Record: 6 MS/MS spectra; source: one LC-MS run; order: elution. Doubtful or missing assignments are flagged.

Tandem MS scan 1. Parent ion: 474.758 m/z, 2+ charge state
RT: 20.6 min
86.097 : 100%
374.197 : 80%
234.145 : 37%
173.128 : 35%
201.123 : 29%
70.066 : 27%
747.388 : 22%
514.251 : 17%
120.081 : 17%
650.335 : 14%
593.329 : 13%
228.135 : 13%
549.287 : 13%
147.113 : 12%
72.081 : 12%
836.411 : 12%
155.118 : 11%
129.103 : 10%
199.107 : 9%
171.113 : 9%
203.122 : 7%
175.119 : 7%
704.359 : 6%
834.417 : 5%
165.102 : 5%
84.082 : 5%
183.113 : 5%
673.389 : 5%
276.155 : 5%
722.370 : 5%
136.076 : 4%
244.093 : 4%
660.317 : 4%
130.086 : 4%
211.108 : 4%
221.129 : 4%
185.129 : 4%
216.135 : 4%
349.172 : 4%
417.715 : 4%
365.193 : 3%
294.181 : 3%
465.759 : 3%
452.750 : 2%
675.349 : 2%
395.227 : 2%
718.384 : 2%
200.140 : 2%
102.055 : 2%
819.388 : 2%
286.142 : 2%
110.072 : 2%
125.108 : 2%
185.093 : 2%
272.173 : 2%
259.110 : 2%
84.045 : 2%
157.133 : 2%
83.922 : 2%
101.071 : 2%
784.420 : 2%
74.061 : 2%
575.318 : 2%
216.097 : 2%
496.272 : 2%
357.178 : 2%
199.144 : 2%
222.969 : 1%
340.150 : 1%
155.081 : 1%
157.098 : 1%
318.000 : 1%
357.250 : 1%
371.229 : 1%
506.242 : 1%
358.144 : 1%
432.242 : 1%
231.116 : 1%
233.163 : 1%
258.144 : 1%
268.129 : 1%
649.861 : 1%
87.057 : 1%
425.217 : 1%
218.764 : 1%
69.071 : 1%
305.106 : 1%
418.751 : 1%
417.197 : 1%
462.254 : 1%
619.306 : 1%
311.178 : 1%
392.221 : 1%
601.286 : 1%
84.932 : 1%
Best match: LSPTSLDSK picked at isotope +1 (prob. 0.99)
Modifications: none; Elemental formula: C40H70N10O16; From protein: Apolipophorin (PSYICH_LOCUS3168, A0A9P0CET2)
Fragment annotation: P immonium at 70.07, T immonium at 74.06, K-NH3 immonium at 84.08, L/I immonium at 86.10, y1-H2O at 129.10, y1-NH3 at 130.09, y1 at 147.11, SP-CO internal at 157.10, PT-CO internal at 171.11, a2 at 173.13, b2-H2O at 183.11, SP internal at 185.09, PT internal at 199.11, b2 at 201.12, y2-H2O at 216.14, y2 at 234.15, SPT-H2O internal at 268.13, SPT internal at 286.14, y3 at 349.17, y7-H2O^2+ at 365.19, y7^2+ at 374.20, TSLD internal at 417.20, y8^2+ at 417.72, y4 at 462.25, PTSLD internal at 514.25, y5 at 549.29, PTSLDS internal at 601.29, y6 at 650.34, y7 at 747.39, y8 at 834.42

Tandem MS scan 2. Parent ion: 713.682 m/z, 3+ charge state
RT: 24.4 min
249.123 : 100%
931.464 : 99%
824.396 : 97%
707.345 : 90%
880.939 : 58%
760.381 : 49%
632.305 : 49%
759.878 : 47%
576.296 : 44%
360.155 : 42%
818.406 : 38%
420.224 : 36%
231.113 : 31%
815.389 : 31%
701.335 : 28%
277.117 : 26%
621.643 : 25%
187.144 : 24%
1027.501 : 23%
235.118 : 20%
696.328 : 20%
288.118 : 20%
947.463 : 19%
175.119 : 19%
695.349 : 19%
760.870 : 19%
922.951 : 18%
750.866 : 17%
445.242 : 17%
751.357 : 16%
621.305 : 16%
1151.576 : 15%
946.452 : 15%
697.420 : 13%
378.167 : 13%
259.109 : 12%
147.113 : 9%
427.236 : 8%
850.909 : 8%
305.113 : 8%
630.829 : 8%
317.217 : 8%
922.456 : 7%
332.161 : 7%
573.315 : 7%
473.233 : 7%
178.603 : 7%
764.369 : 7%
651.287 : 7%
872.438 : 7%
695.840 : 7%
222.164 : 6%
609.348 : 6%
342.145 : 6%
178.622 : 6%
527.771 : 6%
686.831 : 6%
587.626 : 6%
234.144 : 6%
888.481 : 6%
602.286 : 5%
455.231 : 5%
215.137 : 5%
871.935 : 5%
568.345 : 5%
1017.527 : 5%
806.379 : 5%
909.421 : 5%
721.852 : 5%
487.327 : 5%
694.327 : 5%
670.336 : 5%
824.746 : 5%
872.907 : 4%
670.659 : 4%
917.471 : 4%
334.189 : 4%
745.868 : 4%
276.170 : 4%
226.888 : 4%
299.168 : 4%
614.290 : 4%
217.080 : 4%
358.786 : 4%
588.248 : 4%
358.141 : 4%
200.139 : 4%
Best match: EFTLEEEDKEKKPDWSK picked at isotope +1 (prob. 0.99)
Modifications: none; Elemental formula: C95H144N22O34; From protein: Troponin I (PSYICH_LOCUS2233, A0A9P0G3I4)
Fragment annotation: y1 at 147.11, TL-CO internal at 187.14, TL internal at 215.14, y2 at 234.14, a2 at 249.12, b2-H2O at 259.11, b2 at 277.12, b3-H2O at 360.16, b3 at 378.17, y3 at 420.22, b4-H2O at 473.23, y9^2+ at 573.32, y14^3+ at 587.63, b5-H2O at 602.29, y5-H2O at 614.29, y10^2+ at 630.83, y5 at 632.31, y16^3+ at 670.34, y11-NH3^2+ at 686.83, y11^2+ at 695.35, parent-H2O^3+ at 707.35, y12-H2O^2+ at 750.87, y12-NH3^2+ at 751.36, y12^2+ at 759.88, y12^2+ M+1 at 760.38, y13-H2O^2+ at 815.39, y13^2+ at 824.40, b14-H2O^2+ at 850.91, y14-H2O^2+ at 871.94, y14-NH3^2+ at 872.44, y14^2+ at 880.94, y7 at 888.48, y15-H2O^2+ at 922.46, y15-NH3^2+ at 922.95, y15^2+ at 931.46, y8 at 1017.53

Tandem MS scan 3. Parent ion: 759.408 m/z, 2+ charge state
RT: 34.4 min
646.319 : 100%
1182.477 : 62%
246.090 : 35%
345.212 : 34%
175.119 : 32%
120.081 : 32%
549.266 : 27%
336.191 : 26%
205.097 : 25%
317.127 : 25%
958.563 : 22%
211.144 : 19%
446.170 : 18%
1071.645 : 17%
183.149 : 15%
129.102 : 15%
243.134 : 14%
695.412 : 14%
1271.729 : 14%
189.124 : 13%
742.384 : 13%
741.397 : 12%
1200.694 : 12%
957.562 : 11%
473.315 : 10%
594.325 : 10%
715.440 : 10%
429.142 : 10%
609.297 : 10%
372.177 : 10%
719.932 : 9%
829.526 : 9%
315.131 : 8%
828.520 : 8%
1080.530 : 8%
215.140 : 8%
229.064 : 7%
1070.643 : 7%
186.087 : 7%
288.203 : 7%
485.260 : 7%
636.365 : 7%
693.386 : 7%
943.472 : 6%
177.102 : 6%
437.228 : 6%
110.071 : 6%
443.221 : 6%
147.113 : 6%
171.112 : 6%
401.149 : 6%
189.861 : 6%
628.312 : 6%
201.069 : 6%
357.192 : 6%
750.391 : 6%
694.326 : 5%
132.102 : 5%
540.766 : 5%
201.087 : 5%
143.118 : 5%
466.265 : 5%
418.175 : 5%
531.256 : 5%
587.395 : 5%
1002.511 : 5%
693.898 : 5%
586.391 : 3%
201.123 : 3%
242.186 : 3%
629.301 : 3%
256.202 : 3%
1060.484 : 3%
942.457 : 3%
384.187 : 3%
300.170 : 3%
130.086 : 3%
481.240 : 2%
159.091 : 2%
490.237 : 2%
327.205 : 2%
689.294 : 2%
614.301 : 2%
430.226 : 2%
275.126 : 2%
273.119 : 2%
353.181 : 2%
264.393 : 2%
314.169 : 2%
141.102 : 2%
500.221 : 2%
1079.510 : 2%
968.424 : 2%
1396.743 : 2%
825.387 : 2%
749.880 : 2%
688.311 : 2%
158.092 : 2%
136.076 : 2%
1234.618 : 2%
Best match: MNAEIEIELKPTK picked at isotope +2 (prob. 0.99)
Modifications: none; Elemental formula: C66H114N16O22S; From protein: Vitellogenin (PSYICH_LOCUS4678, A0A9P0GB72)
Fragment annotation: y1-H2O at 129.10, y1-NH3 at 130.09, y1 at 147.11, b2-NH3 at 229.06, b2 at 246.09, b3 at 317.13, y3-H2O at 327.21, y3 at 345.21, a4 at 418.18, b4-NH3 at 429.14, b4 at 446.17, y5 at 586.39, y5 M+1 at 587.40, y6 at 715.44, y7 at 828.52, y7 M+1 at 829.53, y8 at 957.56, y8 M+1 at 958.56, y9 at 1070.64, y9 M+1 at 1071.65

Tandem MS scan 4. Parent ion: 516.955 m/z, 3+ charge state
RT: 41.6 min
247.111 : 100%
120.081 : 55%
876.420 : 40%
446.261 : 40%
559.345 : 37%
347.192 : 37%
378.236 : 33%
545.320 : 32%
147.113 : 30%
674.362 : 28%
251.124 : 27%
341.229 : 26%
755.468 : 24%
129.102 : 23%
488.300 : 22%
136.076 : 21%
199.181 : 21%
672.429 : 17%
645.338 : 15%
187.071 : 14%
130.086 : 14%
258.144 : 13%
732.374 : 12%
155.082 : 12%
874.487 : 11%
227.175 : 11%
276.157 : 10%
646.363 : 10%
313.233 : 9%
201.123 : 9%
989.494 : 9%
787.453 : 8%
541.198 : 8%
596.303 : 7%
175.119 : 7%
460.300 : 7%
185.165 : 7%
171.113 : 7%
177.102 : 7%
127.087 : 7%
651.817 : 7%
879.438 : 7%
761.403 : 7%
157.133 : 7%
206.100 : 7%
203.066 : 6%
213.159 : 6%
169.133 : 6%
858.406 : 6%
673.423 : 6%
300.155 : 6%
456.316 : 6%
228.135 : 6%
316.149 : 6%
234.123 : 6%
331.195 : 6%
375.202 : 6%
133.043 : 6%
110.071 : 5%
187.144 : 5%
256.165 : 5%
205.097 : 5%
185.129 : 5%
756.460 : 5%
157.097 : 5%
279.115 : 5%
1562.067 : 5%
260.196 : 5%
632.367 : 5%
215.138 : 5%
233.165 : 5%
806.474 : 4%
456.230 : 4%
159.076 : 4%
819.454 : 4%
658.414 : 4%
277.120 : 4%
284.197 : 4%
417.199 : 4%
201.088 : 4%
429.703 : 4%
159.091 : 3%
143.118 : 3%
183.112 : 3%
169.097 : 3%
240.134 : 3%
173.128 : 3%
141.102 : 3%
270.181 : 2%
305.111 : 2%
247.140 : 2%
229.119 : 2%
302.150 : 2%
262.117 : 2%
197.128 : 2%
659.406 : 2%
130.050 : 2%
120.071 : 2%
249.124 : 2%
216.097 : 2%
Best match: RAIFGESDLLVAEK picked at isotope +1 (prob. 0.99)
Modifications: none; Elemental formula: C69H114N18O22; From protein: Triosephosphate isomerase (PSYICH_LOCUS10982, A0A9P0GCX0)
Fragment annotation: F immonium at 120.08, y1-H2O at 129.10, y1-NH3 at 130.09, VA-CO internal at 143.12, y1 at 147.11, AI-CO internal at 157.13, GE-CO internal at 159.08, VA internal at 171.11, FG-CO internal at 177.10, AI internal at 185.13, LV-CO internal at 185.17, GE internal at 187.07, LL-CO internal at 199.18, AE internal at 201.09, DL-CO internal at 201.12, SD internal at 203.07, FG internal at 205.10, LV internal at 213.16, LL internal at 227.18, DL internal at 229.12, y2-H2O at 258.14, y2 at 276.16, LVA internal at 284.20, VAE internal at 300.16, a3 at 313.23, SDL internal at 316.15, b3 at 341.23, y3 at 347.19, y4 at 446.26, a4 at 460.30, b4 at 488.30, b5 at 545.32, y5 at 559.35, a6 at 646.36, y6 at 672.43, b6 at 674.36, y7 at 787.45, b8-H2O at 858.41, y8 at 874.49, b8 at 876.42

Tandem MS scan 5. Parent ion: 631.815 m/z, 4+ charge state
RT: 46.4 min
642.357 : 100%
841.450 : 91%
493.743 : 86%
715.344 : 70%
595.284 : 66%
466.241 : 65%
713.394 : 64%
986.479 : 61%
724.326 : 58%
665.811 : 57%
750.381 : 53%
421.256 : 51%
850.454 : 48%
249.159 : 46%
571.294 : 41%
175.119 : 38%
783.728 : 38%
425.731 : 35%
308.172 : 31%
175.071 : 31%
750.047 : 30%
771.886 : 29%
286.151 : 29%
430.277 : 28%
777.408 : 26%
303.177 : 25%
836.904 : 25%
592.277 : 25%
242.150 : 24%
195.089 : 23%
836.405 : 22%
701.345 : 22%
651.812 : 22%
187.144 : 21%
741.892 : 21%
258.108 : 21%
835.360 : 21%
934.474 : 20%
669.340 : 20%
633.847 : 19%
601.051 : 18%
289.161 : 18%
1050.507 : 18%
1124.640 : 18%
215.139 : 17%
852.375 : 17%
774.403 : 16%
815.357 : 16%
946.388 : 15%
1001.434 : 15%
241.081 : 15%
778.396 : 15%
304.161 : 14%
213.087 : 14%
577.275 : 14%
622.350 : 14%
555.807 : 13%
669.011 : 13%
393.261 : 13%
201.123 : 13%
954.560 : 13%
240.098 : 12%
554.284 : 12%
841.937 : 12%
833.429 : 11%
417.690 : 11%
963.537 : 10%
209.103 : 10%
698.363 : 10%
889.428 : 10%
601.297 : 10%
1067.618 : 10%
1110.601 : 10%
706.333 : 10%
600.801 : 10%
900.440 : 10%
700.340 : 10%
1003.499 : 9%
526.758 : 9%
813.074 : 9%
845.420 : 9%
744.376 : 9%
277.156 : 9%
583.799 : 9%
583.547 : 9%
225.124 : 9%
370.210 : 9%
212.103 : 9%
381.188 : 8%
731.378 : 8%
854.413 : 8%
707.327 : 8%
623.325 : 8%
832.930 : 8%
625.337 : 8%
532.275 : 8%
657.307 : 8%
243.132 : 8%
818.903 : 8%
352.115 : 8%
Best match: SSTGSVHWQASEGVFLHAPDLAAR picked at isotope +1 (prob. 0.99)
Modifications: none; Elemental formula: C111H167N33O35; From protein: MIR domain-containing protein (PSYICH_LOCUS5639, A0A9P0CV14)
Fragment annotation: b2 at 175.07, y1 at 175.12, b3-H2O at 258.11, GSVH internal at 381.19, y8^2+ at 425.73, y4 at 430.28, y10^2+ at 555.81, y17^3+ at 623.33, y6-NH3 at 625.34, y12^2+ at 633.85, y6 at 642.36, y18^3+ at 669.01, y18^3+ M+1 at 669.34, y13^2+ at 698.36, b14^2+ at 707.33, y7 at 713.39, y14^2+ at 741.89, y21^3+ at 750.05, y21^3+ M+1 at 750.38, y15^2+ at 777.41, y16-NH3^2+ at 832.93, y8-NH3 at 833.43, y16^2+ at 841.45, y8 at 850.45, y17^2+ at 934.47, y9 at 963.54, y10 at 1110.60

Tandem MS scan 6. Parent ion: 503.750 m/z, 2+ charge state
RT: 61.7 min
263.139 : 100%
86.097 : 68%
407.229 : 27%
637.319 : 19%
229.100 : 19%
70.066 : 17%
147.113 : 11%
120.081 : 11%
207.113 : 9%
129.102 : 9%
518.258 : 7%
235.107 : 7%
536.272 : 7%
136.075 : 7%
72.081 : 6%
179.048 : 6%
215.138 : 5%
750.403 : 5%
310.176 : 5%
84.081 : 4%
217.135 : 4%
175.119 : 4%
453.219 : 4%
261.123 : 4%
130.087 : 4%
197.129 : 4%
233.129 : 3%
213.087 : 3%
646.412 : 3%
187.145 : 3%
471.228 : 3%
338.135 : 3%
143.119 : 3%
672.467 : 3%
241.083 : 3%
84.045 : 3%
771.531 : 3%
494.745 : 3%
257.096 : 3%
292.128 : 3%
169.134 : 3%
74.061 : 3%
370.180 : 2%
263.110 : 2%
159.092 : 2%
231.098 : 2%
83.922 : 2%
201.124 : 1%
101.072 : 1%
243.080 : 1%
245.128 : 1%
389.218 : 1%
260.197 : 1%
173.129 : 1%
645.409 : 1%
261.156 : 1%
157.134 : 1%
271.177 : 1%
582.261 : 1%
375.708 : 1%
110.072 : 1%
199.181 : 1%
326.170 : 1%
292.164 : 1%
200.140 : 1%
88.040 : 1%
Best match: C(pyrocam)LLTEPYK (prob. 0.75)
Fragment annotation: P immonium at 70.07, T immonium at 74.06, E-H2O immonium at 84.05, K-NH3 immonium at 84.08, L/I immonium at 86.10, y1-H2O at 129.10, y1-NH3 at 130.09, Y immonium at 136.08, y1 at 147.11, LT-CO internal at 187.15, LT-H2O internal at 197.13, TE-H2O internal at 213.09, LT internal at 215.14, a2 at 229.10, TE internal at 231.10, PY-CO internal at 233.13, b2 at 257.10, PY internal at 261.12, y2-H2O at 292.16, y2 at 310.18, b3 at 370.18, y6^2+ at 375.71, y3-H2O at 389.22, y3 at 407.23, b4-H2O at 453.22, b4 at 471.23, parent-H2O^2+ at 494.75, y4-H2O at 518.26, y4 at 536.27, b5-H2O at 582.26, y5 at 637.32, y6 at 750.40

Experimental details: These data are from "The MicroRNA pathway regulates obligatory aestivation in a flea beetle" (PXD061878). The sample analysed here came from Psylliodes chrysocephalus. Experimental condition: material: whole body, adult females (pool of 4). Proteins were cut into peptides with trypsin. Spectra were recorded on Q Exactive using HCD fragmentation.